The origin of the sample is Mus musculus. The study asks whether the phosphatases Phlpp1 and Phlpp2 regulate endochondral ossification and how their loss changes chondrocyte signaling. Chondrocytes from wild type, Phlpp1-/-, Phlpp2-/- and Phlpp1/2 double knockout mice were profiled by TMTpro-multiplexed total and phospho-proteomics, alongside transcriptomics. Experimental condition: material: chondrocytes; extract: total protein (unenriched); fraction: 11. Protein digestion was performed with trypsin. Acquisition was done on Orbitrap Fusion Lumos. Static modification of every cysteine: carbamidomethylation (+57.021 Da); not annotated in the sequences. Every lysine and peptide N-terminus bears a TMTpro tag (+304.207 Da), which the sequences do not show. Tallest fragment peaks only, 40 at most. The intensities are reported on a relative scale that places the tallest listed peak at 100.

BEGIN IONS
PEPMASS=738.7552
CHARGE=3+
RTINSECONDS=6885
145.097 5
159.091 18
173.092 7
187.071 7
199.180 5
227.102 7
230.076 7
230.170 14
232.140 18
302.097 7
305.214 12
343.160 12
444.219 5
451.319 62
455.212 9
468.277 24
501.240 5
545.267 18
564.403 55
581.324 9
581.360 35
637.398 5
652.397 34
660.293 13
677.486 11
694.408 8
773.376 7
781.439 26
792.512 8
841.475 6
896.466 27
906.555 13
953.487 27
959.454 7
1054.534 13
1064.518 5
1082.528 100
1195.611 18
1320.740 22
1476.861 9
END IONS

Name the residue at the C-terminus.
Lysine (K)

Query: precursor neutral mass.
With 1.00728 as the proton mass, (m/z − 1.00728) × 3 = 2213.244 Da.

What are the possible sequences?
YIAEDGEIINDILK
Match confidence: very high, 99%

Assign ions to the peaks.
[(187.071, "GE internal"), (230.076, "ND internal"), (302.097, "EDG internal"), (305.214, "cleaved tag"), (343.160, "IND internal"), (451.319, "y_1"), (468.277, "b_1"), (564.403, "y_2"), (581.360, "b_2"), (652.397, "b_3"), (677.486, "y_3"), (781.439, "b_4"), (792.512, "y_4"), (896.466, "b_5"), (906.555, "y_5"), (953.487, "b_6"), (1054.534, "a_7"), (1064.518, "b_7-H2O"), (1082.528, "b_7"), (1195.611, "b_8")]

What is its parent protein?
CD109 antigen (Cd109, Q8R422), residues 537 to 550.